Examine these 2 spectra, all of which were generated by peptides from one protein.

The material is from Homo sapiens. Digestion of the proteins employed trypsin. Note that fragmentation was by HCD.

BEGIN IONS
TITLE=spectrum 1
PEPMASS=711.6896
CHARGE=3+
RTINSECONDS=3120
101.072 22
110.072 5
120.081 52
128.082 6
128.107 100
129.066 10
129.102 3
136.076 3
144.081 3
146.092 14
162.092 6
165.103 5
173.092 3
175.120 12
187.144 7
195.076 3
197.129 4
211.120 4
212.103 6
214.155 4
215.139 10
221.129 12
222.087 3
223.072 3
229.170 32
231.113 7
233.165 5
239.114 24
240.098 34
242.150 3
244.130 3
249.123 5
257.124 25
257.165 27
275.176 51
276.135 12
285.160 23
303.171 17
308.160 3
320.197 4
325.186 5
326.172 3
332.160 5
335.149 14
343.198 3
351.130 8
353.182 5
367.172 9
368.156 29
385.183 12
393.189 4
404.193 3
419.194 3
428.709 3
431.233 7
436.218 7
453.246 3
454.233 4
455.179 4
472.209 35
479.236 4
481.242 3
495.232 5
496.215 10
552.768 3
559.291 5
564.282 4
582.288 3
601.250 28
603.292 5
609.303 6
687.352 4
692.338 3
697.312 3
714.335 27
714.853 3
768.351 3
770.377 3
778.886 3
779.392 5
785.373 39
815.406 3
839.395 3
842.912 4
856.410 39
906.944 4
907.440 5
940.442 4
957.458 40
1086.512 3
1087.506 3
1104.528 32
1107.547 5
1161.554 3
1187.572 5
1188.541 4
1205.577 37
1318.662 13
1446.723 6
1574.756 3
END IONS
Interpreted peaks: 175.120 = y1 +R | 335.149 = y2 +C[+57.0215] | 472.209 = y3 +H | 601.250 = y4 +E | 714.335 = y5 +L | 785.373 = y6 +A | 393.189 = y6(2+) | 856.410 = y7 +A | 428.709 = y7(2+) | 957.458 = y8 +T | 479.236 = y8(2+) | 1104.528 = y9 +F | 552.768 = y9(2+) | 1205.577 = y10 +T | 603.292 = y10(2+) | 1318.662 = y11 +L | 1446.723 = y12 +Q | 303.171 = b2 +[+42.0106]-LF | 431.233 = b3 +Q | 559.291 = b4 +Q | 687.352 = b5 +Q | 815.406 = b6 +Q | 455.179 = y3-17 | 697.312 = y5-17 | 768.351 = y6-17 | 940.442 = y8-17 | 1086.512 = y9-18 | 1087.506 = y9-17 | 1187.572 = y10-18 | 1188.541 = y10-17 | 714.853 = y12-18(2+) | 778.886 = y13-18(2+) | 842.912 = y14-18(2+) | 906.944 = y15-18(2+) | 907.440 = y15-17(2+) | 285.160 = b2-18 | 128.107 = a1 | 275.176 = a2 | 173.092 = internal TA | 187.144 = internal LT-28 | 197.129 = internal LT-18 | 214.155 = internal QL-28 | 215.139 = internal LT | 221.129 = internal TF-28 | 231.113 = internal TF-18 | 242.150 = internal QL | 244.130 = internal TAA | 249.123 = internal TF | 257.124 = internal QQ | 276.135 = internal FQ | 325.186 = internal QLT-18 | 343.198 = internal QLT | 385.183 = internal QQQ | 404.193 = internal FQQ | 101.072 = imm Q | 110.072 = imm H | 120.081 = imm F | 779.392 = y13-18(2+)+i
Best hit: [+42.0106]-LFQQQQLTFTAALEHC[+57.0215]R
Match confidence: near certain

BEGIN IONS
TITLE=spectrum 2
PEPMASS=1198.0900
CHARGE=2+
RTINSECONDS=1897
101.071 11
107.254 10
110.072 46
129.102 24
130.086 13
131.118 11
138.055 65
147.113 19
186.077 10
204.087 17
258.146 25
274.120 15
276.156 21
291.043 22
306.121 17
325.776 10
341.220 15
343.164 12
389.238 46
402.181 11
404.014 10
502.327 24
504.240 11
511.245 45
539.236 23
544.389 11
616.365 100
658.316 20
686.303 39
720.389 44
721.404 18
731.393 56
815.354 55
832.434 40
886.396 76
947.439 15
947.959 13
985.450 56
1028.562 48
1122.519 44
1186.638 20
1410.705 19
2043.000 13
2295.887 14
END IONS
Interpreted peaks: 147.113 = y1 +K | 276.156 = y2 +E | 389.238 = y3 +L | 502.327 = y4 +L | 616.365 = y5 +N | 731.393 = y6 +N[+0.9840] | 832.434 = y7 +T | 1028.562 = y9 +PV | 1186.638 = y11 +GT | 1410.705 = y13 +HS | 274.120 = b2 +LC[+57.0215] | 402.181 = b3 +Q | 539.236 = b4 +H | 686.303 = b5 +F | 815.354 = b6 +E | 886.396 = b7 +A | 985.450 = b8 +V | 1122.519 = b9 +H | 947.439 = b17(2+) | 129.102 = y1-18 | 130.086 = y1-17 | 258.146 = y2-18 | 511.245 = a4 | 658.316 = a5 | 341.220 = internal NLL | 343.164 = internal N[+0.9840]NL | 101.071 = imm Q | 110.072 = imm H
Best hit: LC[+57.0215]QHFEAVHSGTPVTN[+0.9840]NLLEK
Match confidence: very likely
Other contenders: LC[+57.0215]QHFEAVHSGTPVTNN[+0.9840]LLEK (long shot)
Localization is not certain.

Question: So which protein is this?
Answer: Sperm acrosome-associated protein 9 (SPACA9, Q96E40).

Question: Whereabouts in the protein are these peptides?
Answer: LFQQQQLTFTAALEHCR (17-33), LCQHFEAVHSGTPVTNNLLEK (79-99).

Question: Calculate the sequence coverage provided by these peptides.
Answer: 17% of the sequence (38 out of 222 residues).